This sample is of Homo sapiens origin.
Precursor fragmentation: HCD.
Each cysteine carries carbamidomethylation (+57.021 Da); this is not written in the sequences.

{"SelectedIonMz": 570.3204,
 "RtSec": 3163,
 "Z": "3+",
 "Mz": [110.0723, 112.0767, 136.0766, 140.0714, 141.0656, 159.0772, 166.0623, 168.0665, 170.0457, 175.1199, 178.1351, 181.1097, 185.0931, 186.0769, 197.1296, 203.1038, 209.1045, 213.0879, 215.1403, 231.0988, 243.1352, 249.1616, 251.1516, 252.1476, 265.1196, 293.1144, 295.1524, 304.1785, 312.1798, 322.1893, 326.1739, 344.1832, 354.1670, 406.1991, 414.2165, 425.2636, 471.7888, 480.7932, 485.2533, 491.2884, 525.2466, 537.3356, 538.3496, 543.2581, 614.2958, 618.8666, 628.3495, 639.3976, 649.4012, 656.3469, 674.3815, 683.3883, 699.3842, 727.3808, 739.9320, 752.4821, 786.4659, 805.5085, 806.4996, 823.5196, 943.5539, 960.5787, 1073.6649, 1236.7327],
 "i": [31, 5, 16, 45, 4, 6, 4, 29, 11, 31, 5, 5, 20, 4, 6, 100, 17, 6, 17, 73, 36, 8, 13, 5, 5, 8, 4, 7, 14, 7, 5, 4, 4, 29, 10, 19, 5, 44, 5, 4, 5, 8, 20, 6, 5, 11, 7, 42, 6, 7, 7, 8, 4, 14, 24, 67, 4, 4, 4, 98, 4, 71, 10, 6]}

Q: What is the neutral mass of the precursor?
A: Mass (neutral) 1707.939 Da, computed as (m/z − 1.00728) × 3.

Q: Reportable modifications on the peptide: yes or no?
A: Modifications to report: none.

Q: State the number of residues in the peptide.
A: Residue count: 14.

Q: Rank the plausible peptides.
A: TELEYIHALTLLHR (prob. 0.99)

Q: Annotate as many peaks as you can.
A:
| m/z | ion |
|---|---|
| 110.07 | imm(H) |
| 136.08 | imm(Y) |
| 175.12 | y(1) |
| 181.11 | int HA-CO |
| 197.13 | int LT-H2O |
| 203.10 | a(2) |
| 209.10 | int HA |
| 213.09 | b(2)-H2O |
| 215.14 | int LT |
| 231.10 | b(2) |
| 243.14 | int EL |
| 251.15 | int IH |
| 265.12 | int EY-CO |
| 293.11 | int EY |
| 295.15 | y(2)-NH3 |
| 312.18 | y(2) |
| 322.19 | int IHA |
| 326.17 | b(3)-H2O |
| 344.18 | b(3) |
| 406.20 | int LEY |
| 414.22 | int YIH |
| 425.26 | y(3) |
| 471.79 | y(8)-H2O++ |
| 480.79 | y(8)++ |
| 485.25 | int YIHA |
| 537.34 | y(9)++ |
| 538.35 | y(4) |
| 543.26 | int EYIH |
| 618.87 | y(10)++ |
| 639.40 | y(5) |
| 674.38 | y(11)-H2O++ |
| 683.39 | y(11)++ |
| 739.93 | y(12)++ |
| 752.48 | y(6) |
| 805.51 | y(7)-H2O |
| 806.50 | y(7)-NH3 |
| 823.52 | y(7) |
| 943.55 | y(8)-NH3 |
| 960.58 | y(8) |
| 1073.66 | y(9) |
| 1236.73 | y(10) |

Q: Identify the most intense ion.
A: The signal at m/z 203.1038 is annotated a(2): the first 2 residues (TE), charge 1+, minus CO.

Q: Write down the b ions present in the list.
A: b2 and b3.